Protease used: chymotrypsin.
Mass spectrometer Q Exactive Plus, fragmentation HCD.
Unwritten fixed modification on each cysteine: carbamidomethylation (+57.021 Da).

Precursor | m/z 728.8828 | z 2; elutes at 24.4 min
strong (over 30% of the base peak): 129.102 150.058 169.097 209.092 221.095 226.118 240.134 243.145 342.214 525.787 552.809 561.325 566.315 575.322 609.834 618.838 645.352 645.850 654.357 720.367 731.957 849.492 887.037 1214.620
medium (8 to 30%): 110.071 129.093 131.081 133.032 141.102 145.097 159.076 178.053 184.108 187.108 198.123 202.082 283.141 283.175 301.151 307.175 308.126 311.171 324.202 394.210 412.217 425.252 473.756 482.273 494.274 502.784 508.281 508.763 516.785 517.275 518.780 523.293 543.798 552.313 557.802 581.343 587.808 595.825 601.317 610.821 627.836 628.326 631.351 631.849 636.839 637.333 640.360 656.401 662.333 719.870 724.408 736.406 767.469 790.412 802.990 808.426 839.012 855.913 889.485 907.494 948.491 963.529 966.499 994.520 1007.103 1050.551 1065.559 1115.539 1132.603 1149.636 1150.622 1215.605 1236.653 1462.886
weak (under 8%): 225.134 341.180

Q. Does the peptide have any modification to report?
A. No.

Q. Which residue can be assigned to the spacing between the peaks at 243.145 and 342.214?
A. Measured gap 99.069 versus residue mass 99.068: a match to valine (V).

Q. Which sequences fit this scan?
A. NKVKEHINSVSAM, almost certain

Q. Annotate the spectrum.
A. immonium H 110.071; internal SA-CO 131.081; y1 150.058; internal SA 159.076; internal SV-H2O 169.097; internal SV 187.108; internal NS 202.082; y2 221.095; b2-H2O 225.134; b2-NH3 226.118; b2 243.145; internal NSV-H2O 283.141; internal NSV 301.151; y3 308.126; b3-H2O 324.202; b3 342.214; b7++ 425.252; b8-NH3++ 473.756; b8++ 482.273; internal VKEH 494.274; b9-H2O++ 516.785; b9-NH3++ 517.275; b9++ 525.787; b10-H2O++ 566.315; b10++ 575.322; b5-H2O 581.343; b11-H2O++ 609.834; b11++ 618.838; b12-H2O++ 645.352; b12-NH3++ 645.850; b12++ 654.357; parent-H2O++ 719.870; parent-NH3++ 720.367; b6 736.406; b7 849.492; b8 963.529; y10 1115.539; b10-NH3 1132.603; b10 1149.636; y11 1214.620